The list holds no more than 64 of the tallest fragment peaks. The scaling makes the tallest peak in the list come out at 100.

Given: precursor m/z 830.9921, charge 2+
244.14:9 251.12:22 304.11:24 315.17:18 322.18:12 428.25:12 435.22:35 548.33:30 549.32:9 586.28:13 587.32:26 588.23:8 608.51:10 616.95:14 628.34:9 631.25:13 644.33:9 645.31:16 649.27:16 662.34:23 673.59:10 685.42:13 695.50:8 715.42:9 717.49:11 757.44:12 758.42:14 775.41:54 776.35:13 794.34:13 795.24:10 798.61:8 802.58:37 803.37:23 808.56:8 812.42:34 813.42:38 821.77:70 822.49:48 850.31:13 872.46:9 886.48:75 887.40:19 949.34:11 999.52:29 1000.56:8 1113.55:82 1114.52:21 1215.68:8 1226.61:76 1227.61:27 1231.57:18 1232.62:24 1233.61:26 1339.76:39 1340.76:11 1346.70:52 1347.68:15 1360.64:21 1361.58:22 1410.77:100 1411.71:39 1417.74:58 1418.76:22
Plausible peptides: {"HLAIINLGNSTVIAPK": 0.50, "HLALINLGNSTVIAPK": 0.50}
Leucine and isoleucine cannot be told apart here.
Labelled peaks, assuming the first: y2 at 244.14, y3 at 315.17, y4 at 428.25, y6 at 628.34, y7 at 715.42, y9 at 886.48, y10 at 999.52, y11 at 1113.55, y12 at 1226.61, y13 at 1339.76, y14 at 1410.77, b2 at 251.12, b3 at 322.18, b4 at 435.22, b5 at 548.33, b6 at 662.34, b7 at 775.41, b12 at 1233.61, b13 at 1346.70, b14 at 1417.74, y8-NH3 at 812.42, b3-H2O at 304.11, b6-H2O at 644.33, b6-NH3 at 645.31, b7-H2O at 757.44, b7-NH3 at 758.42, b12-H2O at 1215.68, precursor-H2O(2+) at 821.77, b5 M+1 at 549.32, b7 M+1 at 776.35, y9 M+1 at 887.40, y10 M+1 at 1000.56, y11 M+1 at 1114.52, y12 M+1 at 1227.61, y13 M+1 at 1340.76, b13 M+1 at 1347.68, y14 M+1 at 1411.71, b14 M+1 at 1418.76

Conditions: The mass spectrometer used was Orbitrap Fusion ETD, with CID as the fragmentation method. Low-resolution MS/MS; allow 0.5 m/z on fragment masses. The sample consists of synthetic peptides.